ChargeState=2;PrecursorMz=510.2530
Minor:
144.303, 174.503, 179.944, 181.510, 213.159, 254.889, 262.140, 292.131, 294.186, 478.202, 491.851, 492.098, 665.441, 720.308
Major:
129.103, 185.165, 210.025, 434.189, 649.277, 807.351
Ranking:
1. LVSASQGDDK (confidence 99%)
Modifications: none | Chemical formula: C41H70N12O18 | Error: -1.6 ppm | Intensity explained: 56% | Backbone bonds with an ion: 5 of 9 | Neutral mass: 1018.491 Da | Stretches of unproven order: L1-V2, S5-Q6, G7-D8, D9-K10
Explained peaks: y1-H2O at 129.103; a2 at 185.165; b2 at 213.159; y2 at 262.140; y4 at 434.189; y6 at 649.277; y7 at 720.308; y8 at 807.351

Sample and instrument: Digestion protease: trypsin. These are HCD spectra acquired on Q Exactive.